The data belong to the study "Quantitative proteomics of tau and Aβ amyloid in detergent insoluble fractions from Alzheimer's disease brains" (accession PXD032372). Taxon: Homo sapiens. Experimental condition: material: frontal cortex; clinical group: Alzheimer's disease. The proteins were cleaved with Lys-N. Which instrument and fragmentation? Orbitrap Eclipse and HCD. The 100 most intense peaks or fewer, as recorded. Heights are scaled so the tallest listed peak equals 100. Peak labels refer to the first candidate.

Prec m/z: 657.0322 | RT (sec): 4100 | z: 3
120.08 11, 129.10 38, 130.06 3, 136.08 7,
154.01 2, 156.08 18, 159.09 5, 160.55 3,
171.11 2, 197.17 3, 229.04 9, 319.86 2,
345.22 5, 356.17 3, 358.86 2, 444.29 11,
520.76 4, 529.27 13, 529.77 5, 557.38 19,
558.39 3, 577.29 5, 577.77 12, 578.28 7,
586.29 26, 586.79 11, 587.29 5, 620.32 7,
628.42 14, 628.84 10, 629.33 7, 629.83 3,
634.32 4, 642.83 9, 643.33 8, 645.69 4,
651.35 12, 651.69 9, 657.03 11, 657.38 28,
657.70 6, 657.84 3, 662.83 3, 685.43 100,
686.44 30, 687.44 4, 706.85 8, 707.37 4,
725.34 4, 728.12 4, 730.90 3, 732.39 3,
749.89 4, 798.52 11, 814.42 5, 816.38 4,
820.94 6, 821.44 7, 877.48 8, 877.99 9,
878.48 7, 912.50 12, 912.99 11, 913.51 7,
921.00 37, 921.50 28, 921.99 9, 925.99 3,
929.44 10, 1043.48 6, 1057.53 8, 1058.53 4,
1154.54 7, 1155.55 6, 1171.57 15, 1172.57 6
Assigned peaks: y3 +RGL = 345.22, y4 +V = 444.29, y5 +L = 557.38, y6 +A = 628.42, y7 +G = 685.43, y8 +L = 798.52, y16^2+ = 820.94, y17^2+ +L = 877.48, y18^2+ +S = 921.00, b10 = 1057.53, b10^2+ = 529.27, b11 +N = 1171.57, b11^2+ = 586.29, b12^2+ +L = 642.83, b14^2+ +GA = 706.85, y2-H2O = 171.11, b10-NH3^2+ = 520.76, b11-NH3 = 1154.54, b11-H2O^2+ = 577.29, b11-NH3^2+ = 577.77, b12-NH3^2+ = 634.32, b13-NH3^2+ = 662.83, prec-NH3^3+ = 651.35, prec^3+ = 657.03, b10^2+ 13C = 529.77, y5 13C = 558.39, b11-NH3^2+ 13C = 578.28, b11^2+ 13C = 586.79, b11^2+ 13C2 = 587.29, b12^2+ 13C = 643.33, prec-NH3^3+ 13C = 651.69, y7 13C = 686.44, y7 13C2 = 687.44, y16^2+ 13C = 821.44, y17^2+ 13C = 877.99, y18^2+ 13C = 921.50, y18^2+ 13C2 = 921.99, b10 13C = 1058.53, b11-NH3 13C = 1155.55, b11 13C = 1172.57
Putative peptide: KSLERAEAGDNLGALVRGL 99%
Modifications: none | Elemental formula: C83H145N27O28 | Theoretical neutral mass: 1968.0752 Da | Explained intensity: 66% | Backbone bonds with an ion: 10 of 18 | Precursor neutral mass: 1968.075 Da